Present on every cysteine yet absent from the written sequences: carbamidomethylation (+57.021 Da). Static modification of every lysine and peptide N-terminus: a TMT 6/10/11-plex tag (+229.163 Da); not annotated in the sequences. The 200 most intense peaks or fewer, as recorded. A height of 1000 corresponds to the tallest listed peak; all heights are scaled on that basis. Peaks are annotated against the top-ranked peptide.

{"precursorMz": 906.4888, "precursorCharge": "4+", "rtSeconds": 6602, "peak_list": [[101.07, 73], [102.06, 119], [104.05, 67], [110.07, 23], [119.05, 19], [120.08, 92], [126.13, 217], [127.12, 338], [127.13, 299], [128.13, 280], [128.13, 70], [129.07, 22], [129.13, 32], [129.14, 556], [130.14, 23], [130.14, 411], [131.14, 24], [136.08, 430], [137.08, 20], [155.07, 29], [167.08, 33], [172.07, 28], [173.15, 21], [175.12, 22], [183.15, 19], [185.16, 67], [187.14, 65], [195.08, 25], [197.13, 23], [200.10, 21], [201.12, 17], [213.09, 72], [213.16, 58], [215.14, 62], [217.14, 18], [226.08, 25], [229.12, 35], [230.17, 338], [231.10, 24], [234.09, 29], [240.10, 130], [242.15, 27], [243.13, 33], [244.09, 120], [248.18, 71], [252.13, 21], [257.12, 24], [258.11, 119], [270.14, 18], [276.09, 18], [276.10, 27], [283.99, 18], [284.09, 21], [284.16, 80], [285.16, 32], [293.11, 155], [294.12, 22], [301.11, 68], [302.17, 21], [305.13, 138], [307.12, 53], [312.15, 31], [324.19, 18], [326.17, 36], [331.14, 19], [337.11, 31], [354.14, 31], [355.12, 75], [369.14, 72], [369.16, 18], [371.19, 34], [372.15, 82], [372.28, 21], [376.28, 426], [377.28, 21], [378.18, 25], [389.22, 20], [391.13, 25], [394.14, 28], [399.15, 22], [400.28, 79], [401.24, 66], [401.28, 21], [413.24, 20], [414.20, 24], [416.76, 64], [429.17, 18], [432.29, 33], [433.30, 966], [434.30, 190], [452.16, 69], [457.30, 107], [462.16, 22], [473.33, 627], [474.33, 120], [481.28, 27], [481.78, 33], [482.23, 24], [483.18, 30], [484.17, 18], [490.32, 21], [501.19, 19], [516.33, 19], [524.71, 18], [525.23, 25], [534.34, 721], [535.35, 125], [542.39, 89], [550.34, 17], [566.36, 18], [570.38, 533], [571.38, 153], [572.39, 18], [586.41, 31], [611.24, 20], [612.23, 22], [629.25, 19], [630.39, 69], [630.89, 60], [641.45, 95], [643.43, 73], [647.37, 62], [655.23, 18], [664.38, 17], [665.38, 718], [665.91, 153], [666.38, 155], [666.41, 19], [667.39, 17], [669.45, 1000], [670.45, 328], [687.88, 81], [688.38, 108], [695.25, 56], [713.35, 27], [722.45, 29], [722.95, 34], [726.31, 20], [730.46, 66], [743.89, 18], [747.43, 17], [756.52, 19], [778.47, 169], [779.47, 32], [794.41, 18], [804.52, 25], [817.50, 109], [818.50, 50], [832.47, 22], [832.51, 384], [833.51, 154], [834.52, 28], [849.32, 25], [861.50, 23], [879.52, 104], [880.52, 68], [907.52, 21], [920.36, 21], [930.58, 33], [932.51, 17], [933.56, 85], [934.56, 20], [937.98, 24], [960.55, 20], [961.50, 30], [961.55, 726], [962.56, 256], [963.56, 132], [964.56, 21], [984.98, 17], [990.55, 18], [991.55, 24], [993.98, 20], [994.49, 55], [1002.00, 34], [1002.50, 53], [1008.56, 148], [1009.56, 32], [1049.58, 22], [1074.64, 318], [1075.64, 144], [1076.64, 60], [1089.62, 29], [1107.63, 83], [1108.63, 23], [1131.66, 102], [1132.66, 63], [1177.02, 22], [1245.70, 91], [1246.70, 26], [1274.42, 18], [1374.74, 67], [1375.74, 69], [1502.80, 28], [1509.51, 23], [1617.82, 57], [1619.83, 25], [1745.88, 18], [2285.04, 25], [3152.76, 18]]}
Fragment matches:
376.28 y1+
433.30 y2+
534.34 y3+
665.38 y4+
778.47 y5+
879.52 y6+
1008.56 y7+
1107.63 y8+
400.28 b2+
457.30 b3+
570.38 b4+
669.45 b5+
832.51 b6+
961.55 b7+
1074.64 b8+
1131.66 b9+
1245.70 b10+
1374.74 b11+
1502.80 b12+
1617.82 b13+
1745.88 b14+
516.33 y3-H2O+
647.37 y4-H2O+
324.19 y4-H2O++
861.50 y6-H2O+
990.55 y7-H2O+
1089.62 y8-H2O+
372.28 a2+
542.39 a4+
641.45 a5+
804.52 a6+
933.56 a7+
172.07 int. GN
185.16 int. LV-CO
187.14 int. TL-CO
197.13 int. TL-H2O
201.12 int. VE-CO
213.09 int. ET-H2O
213.16 int. LV
215.14 int. TL
226.08 int. NE-H2O
229.12 int. VE
231.10 int. ET
240.10 int. EQ-H2O
243.13 int. EL
244.09 int. NE
257.12 int. QQ
258.11 int. EQ
284.16 int. STL-H2O
285.16 int. LGN
293.11 int. YE
301.11 int. GNE
302.17 int. STL
354.14 int. NEQ-H2O
371.19 int. QEL
372.15 int. NEQ
401.24 int. LVST
414.20 int. ELGN
429.17 int. GNEQ
501.19 int. EQDQ
101.07 Imm-Q
102.06 Imm-E
104.05 Imm-M
136.08 Imm-Y
230.17 tag ion
126.13 reporter ion
127.12 reporter ion
127.13 reporter ion
128.13 reporter ion
128.13 reporter ion
129.13 reporter ion
129.14 reporter ion
130.14 reporter ion
130.14 reporter ion
131.14 reporter ion
137.08 Imm-Y 13C
294.12 int. YE 13C
377.28 y1+ 13C
401.28 b2+ 13C
434.30 y2+ 13C
535.35 y3+ 13C
571.38 b4+ 13C
572.39 b4+ 13C2
666.38 y4+ 13C
667.39 y4+ 13C2
670.45 b5+ 13C
779.47 y5+ 13C
833.51 b6+ 13C
834.52 b6+ 13C2
880.52 y6+ 13C
934.56 a7+ 13C
962.56 b7+ 13C
963.56 b7+ 13C2
964.56 b7+ 13C3
1009.56 y7+ 13C
1075.64 b8+ 13C
1076.64 b8+ 13C2
1108.63 y8+ 13C
1132.66 b9+ 13C
1246.70 b10+ 13C
1375.74 b11+ 13C
ID: GLGLVYELGNEQDQQELVSTLVETLMTGK (confidence 0.99)
Theoretical neutral mass: 3621.9217 Da; Mass error: +1.2 ppm; Bond coverage: 21 of 28; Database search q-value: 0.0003; Protein match: Proteasome adapter and scaffold protein ECM29 (Ecpas, Q6PDI5); Protein's organism: Mus musculus; Observed mass: 3621.926 Da

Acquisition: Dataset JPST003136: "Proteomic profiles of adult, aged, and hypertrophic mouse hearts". Species sampled: Mus musculus. Left ventricles homogenized and sonicated, trypsin digested, TMT 10-plex labelled, high-pH reversed-phase fractionated; nanoLC on Easy-nLC, 120 min gradient, Q-Exactive HF DDA top 15. Sample details: strain: C57BL/6J; material: heart left ventricle. Proteolysis was carried out with trypsin. Peptide fragmentation: HCD.